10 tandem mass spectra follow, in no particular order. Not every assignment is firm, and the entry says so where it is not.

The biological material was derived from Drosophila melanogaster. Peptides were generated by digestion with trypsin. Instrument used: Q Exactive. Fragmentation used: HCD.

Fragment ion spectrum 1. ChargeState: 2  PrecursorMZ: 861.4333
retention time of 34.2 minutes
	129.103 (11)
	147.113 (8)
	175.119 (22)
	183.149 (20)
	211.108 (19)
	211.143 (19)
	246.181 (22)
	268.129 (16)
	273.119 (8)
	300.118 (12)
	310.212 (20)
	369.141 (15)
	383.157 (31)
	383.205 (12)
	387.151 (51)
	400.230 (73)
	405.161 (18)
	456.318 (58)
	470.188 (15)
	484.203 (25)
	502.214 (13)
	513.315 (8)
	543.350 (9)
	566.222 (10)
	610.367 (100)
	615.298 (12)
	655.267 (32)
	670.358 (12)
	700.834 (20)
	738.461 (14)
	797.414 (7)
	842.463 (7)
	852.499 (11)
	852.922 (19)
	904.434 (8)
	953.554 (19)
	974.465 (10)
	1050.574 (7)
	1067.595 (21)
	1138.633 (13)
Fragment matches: 175.119 -> y(1), 183.149 -> PL-CO internal, 211.108 -> b(2), 211.143 -> PL internal, 268.129 -> b(3), 273.119 -> SNA internal, 383.157 -> b(4), 383.205 -> y(3)-NH3, 400.230 -> y(3), 470.188 -> b(5), 513.315 -> y(4), 566.222 -> b(6)-H2O, 610.367 -> y(5), 655.267 -> b(7), 670.358 -> y(12)++, 738.461 -> y(6), 852.499 -> y(7), 852.922 -> parent-NH3++, 953.554 -> y(8), 1050.574 -> y(9)-NH3, 1067.595 -> y(9), 1138.633 -> y(10)
Likeliest peptide: LN(-nh3)GDSNANTNKPLPQR
Confidence: more likely than not

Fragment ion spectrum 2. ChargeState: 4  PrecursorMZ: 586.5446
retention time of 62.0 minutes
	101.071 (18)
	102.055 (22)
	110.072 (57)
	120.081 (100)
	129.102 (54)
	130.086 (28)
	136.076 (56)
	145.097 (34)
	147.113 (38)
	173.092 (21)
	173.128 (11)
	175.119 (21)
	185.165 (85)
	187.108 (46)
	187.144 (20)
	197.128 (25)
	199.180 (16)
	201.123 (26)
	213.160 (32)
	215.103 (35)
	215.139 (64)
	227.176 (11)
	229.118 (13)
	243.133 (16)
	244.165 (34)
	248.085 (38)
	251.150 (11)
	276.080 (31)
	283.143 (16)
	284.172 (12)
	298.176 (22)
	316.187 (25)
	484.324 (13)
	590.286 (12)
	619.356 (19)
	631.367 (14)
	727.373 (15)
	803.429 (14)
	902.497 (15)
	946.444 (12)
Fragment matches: 101.071 -> immonium Q, 102.055 -> immonium E, 110.072 -> immonium H, 120.081 -> immonium F, 129.102 -> y(1)-H2O, 130.086 -> y(1)-NH3, 136.076 -> immonium Y, 147.113 -> y(1), 185.165 -> a(2), 213.160 -> b(2), 284.172 -> y(2), 727.373 -> y(6)
Likeliest peptide: VIELN(deam)GVEFYHNTVSQDLHK
Confidence: less likely
Competing matches: VIELNGVEFYHN(deam)TVSQDLHK (less likely)

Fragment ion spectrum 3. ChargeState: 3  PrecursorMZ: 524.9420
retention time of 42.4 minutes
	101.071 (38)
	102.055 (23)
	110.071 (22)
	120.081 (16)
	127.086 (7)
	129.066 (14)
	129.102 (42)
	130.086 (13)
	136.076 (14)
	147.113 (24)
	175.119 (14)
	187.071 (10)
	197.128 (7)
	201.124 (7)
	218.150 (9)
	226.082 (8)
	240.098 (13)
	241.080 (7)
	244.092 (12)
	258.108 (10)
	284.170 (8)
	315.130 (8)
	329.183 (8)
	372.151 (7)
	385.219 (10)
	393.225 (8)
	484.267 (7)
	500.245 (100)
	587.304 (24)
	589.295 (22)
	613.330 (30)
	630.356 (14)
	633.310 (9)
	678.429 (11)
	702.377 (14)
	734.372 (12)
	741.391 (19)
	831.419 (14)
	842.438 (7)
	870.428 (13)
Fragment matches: 101.071 -> immonium Q, 102.055 -> immonium E, 127.086 -> b(2)-NH3++, 129.102 -> y(1)-H2O, 130.086 -> y(1)-NH3, 147.113 -> y(1), 201.124 -> y(2)-NH3, 218.150 -> y(2), 226.082 -> NE-H2O internal, 240.098 -> QE-H2O internal, 244.092 -> NE internal, 258.108 -> QE internal, 329.183 -> y(3)-NH3, 372.151 -> NEQ internal, 385.219 -> b(3), 500.245 -> b(4), 589.295 -> y(5), 613.330 -> b(5), 702.377 -> y(6), 741.391 -> b(6), 831.419 -> y(7), 842.438 -> a(7), 870.428 -> b(7)
Likeliest peptide: RLDDLQELNEQAK selected as M+1
Confidence: almost certain

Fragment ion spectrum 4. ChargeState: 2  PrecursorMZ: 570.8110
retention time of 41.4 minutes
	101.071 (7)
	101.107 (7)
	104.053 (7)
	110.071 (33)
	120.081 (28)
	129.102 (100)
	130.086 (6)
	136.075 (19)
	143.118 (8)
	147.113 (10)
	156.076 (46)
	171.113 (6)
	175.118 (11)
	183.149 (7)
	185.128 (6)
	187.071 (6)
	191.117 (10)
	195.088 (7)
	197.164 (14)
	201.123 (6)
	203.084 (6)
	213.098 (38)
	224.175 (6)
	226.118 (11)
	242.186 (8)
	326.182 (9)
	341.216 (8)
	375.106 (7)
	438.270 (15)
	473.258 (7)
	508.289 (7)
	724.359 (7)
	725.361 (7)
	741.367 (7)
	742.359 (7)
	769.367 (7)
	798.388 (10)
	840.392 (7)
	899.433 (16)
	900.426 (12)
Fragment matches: 101.107 -> a(1), 110.071 -> immonium H, 120.081 -> immonium F, 156.076 -> y(1), 195.088 -> y(2)-H2O, 213.098 -> y(2), 224.175 -> b(2)-H2O, 242.186 -> b(2), 326.182 -> y(3), 741.367 -> y(7), 798.388 -> y(8), 899.433 -> y(9)
Likeliest peptide: KITGPGNFIGH
Confidence: almost certain

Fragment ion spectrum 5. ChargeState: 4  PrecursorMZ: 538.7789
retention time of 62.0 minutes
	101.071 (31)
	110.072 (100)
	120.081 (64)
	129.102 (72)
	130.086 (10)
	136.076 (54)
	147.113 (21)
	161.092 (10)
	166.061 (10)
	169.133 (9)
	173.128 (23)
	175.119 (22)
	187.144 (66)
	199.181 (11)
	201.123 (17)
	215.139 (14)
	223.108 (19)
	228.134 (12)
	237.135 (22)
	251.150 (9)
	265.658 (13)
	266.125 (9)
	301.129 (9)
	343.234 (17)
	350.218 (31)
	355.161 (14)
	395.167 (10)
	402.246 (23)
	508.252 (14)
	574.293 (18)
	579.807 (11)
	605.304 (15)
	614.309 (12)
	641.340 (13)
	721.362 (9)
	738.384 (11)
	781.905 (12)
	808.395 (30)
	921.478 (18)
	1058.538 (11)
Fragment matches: 101.071 -> immonium Q, 110.072 -> immonium H, 120.081 -> immonium F, 136.076 -> immonium Y, 173.128 -> LS-CO internal, 175.119 -> y(1), 201.123 -> LS internal, 228.134 -> QV internal, 237.135 -> VH internal, 251.150 -> HL internal, 301.129 -> HY internal, 350.218 -> b(3), 355.161 -> QPE internal, 402.246 -> y(3), 574.293 -> y(5), 641.340 -> b(5), 721.362 -> y(6), 808.395 -> y(7), 921.478 -> y(8), 1058.538 -> y(9)
Likeliest peptide: IVHYQPEQVHLSFGDNLR
Confidence: almost certain

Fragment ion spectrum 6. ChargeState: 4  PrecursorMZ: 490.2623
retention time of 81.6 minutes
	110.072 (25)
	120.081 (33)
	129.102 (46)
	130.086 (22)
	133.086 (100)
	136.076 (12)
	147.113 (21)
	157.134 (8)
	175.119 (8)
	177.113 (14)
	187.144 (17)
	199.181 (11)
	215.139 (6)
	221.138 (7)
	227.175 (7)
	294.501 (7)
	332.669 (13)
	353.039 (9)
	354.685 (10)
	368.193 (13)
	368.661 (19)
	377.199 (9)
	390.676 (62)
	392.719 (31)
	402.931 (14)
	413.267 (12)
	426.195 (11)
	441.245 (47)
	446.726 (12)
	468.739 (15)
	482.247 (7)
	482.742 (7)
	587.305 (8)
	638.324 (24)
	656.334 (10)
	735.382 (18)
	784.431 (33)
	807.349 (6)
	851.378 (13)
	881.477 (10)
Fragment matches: 129.102 -> y(1)-H2O, 130.086 -> y(1)-NH3, 147.113 -> y(1), 187.144 -> a(2), 215.139 -> b(2), 294.501 -> y(8)+++, 392.719 -> y(7)++, 441.245 -> y(8)++, 638.324 -> PARPTD internal, 784.431 -> y(7), 851.378 -> b(8), 881.477 -> y(8)
Likeliest peptide: TLIDALDAILPPARPTDK with a calcium ion in place of two protons (+37.947 Da) (unlocalised)
Confidence: about even

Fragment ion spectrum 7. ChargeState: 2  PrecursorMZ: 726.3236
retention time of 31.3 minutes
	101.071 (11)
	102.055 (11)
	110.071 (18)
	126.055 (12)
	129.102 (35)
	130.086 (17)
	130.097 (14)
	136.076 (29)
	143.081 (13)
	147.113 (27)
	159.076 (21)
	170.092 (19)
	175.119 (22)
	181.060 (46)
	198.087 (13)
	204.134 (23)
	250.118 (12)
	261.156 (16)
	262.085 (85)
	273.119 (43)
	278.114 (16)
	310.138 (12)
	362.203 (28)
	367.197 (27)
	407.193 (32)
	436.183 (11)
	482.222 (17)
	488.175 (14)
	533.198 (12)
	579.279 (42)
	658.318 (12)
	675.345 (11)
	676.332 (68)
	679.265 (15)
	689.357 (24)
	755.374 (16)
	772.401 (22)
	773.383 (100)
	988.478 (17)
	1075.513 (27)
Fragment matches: 102.055 -> immonium E, 129.102 -> y(1)-H2O, 130.086 -> y(1)-NH3, 136.076 -> immonium Y, 147.113 -> y(1), 159.076 -> b(2), 204.134 -> y(2), 250.118 -> NY-CO internal, 273.119 -> b(3), 278.114 -> NY internal, 310.138 -> PPN(deam) internal, 367.197 -> y(3), 407.193 -> PPPN(deam) internal, 436.183 -> b(4), 482.222 -> y(4), 533.198 -> b(5)-NH3, 579.279 -> y(5), 676.332 -> y(6), 679.265 -> b(6), 773.383 -> y(7)
Likeliest peptide: TGNYNEPPPN(deam)YGK
Confidence: almost certain

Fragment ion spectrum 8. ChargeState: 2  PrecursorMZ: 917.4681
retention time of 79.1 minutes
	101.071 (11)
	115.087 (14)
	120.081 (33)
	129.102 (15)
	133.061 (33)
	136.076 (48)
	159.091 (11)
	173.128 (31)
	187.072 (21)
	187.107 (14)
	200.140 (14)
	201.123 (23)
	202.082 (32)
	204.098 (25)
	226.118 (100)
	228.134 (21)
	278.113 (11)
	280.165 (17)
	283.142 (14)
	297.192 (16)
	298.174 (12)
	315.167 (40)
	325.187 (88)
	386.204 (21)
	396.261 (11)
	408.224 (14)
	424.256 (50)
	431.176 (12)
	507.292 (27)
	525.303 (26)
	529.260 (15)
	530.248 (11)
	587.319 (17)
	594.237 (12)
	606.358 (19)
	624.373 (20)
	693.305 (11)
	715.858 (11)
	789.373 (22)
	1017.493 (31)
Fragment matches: 101.071 -> immonium Q, 133.061 -> y(1), 136.076 -> immonium Y, 173.128 -> a(2), 187.072 -> y(2)-NH3, 201.123 -> b(2), 204.098 -> y(2), 280.165 -> b(3)-H2O, 298.174 -> b(3), 315.167 -> SNL internal, 325.187 -> PQV internal, 386.204 -> SNLA internal, 408.224 -> b(4)-H2O, 424.256 -> PQVV internal, 431.176 -> SDID internal, 507.292 -> b(5)-H2O, 525.303 -> b(5), 587.319 -> PQVVY internal, 606.358 -> b(6)-H2O, 624.373 -> b(6)
Likeliest peptide: SLPQVVYSDIDVSNLAN
Confidence: highly likely

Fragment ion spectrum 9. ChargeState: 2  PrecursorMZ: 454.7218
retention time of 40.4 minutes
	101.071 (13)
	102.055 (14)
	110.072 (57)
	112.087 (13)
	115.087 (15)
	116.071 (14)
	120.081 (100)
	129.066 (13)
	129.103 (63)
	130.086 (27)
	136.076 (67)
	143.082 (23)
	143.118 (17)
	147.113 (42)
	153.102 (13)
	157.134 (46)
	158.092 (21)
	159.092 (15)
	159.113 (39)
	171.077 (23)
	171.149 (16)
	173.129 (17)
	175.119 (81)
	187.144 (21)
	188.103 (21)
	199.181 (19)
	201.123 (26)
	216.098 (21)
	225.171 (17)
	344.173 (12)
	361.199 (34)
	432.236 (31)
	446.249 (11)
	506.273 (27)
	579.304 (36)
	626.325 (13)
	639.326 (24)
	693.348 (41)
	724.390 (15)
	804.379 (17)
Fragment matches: 112.087 -> immonium R-NH3, 120.081 -> immonium F, 158.092 -> y(1)-NH3, 159.092 -> immonium W, 175.119 -> y(1), 188.103 -> a(2), 216.098 -> b(2), 344.173 -> y(2)-NH3, 361.199 -> y(2), 432.236 -> y(3), 579.304 -> y(4), 693.348 -> y(5)
Likeliest peptide: NTNFAWR
Confidence: almost certain

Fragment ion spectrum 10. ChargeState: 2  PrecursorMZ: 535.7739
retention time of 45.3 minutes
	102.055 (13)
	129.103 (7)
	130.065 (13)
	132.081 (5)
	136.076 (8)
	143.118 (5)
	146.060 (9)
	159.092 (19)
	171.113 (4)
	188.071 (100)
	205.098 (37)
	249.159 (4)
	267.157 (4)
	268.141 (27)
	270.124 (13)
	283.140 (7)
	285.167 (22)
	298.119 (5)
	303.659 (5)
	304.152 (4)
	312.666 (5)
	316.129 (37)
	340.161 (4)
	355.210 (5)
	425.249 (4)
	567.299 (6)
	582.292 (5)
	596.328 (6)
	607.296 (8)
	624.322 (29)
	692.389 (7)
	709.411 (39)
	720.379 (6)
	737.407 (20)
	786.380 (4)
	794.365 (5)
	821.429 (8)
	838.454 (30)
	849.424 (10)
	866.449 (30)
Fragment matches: 102.055 -> immonium E, 143.118 -> GL-CO internal, 159.092 -> immonium W, 171.113 -> GL internal, 205.098 -> y(1), 267.157 -> b(2)-H2O, 268.141 -> b(2)-NH3, 283.140 -> PGQ internal, 285.167 -> b(2), 303.659 -> b(6)-H2O++, 304.152 -> b(6)-NH3++, 312.666 -> b(6)++, 316.129 -> y(2)-H2O, 340.161 -> PGQG internal, 567.299 -> b(5), 582.292 -> PGQGLE internal, 596.328 -> a(6), 607.296 -> b(6)-NH3, 624.322 -> b(6), 709.411 -> a(7), 720.379 -> b(7)-NH3, 737.407 -> b(7), 786.380 -> y(7), 838.454 -> a(8), 849.424 -> b(8)-NH3, 866.449 -> b(8)
Likeliest peptide: QRPGQGLEW
Confidence: almost certain